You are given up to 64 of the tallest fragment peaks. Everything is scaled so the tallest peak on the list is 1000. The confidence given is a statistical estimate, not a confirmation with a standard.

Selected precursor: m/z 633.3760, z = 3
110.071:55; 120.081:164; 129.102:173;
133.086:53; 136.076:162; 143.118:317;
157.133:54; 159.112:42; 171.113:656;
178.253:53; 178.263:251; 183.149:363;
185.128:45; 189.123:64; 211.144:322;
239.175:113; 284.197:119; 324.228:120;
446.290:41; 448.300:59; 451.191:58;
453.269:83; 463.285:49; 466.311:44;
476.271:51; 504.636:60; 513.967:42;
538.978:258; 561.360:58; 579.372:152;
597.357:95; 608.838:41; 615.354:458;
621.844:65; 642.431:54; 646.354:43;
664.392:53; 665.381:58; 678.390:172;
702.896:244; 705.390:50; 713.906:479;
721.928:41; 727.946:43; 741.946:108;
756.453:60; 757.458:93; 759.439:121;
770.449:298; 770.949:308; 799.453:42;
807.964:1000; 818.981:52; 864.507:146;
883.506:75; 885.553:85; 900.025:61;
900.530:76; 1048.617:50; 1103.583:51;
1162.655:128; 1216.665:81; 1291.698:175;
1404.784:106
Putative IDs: {"VALPIIENYKDRLLAIG": "near certain, 99%"}
Modifications: none
Calculated mass: 1897.1037 Da
Bonds covered: 12 of 16
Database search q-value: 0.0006
Protein: Deoxyribonuclease TATDN3 (TATDN3, Q17R31)
Neutral mass: 1897.106 Da
Order not fixed by the main ion series: R12-A15, I16-G17
Fragment matches: y2 = 189.123, y6 = 642.431, y7 = 757.458, y8 = 885.553, y9 = 1048.617, y10 = 1162.655, y11 = 1291.698, y11^2 = 646.354, y12 = 1404.784, y12^2 = 702.896, y13^2 = 759.439, y14^2 = 807.964, y14^3 = 538.978, y15^2 = 864.507, y16^2 = 900.025, b2 = 171.113, b3 = 284.197, y14-17^2 = 799.453, a2 = 143.118, int(AL-28) = 157.133, int(LP-28) = 183.149, int(AL) = 185.128, int(LP) = 211.144, int(LPI) = 324.228, int(PIIE) = 453.269, Imm-Y = 136.076, y16^2 iso1 = 900.530

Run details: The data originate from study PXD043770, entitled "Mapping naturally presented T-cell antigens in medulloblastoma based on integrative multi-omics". The sample material stems from Homo sapiens. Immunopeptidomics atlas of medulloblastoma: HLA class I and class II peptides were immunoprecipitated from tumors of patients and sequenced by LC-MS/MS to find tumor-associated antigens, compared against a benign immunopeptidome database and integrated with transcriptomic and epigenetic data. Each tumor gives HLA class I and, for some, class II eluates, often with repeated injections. Experimental condition: material: brain tumor tissue; clinical group: medulloblastoma; extract: HLA class II immunoprecipitation (Tü39 and L243). Digestion protocol: none (no protease). Precursors were fragmented using HCD; instrument: Orbitrap Fusion Lumos.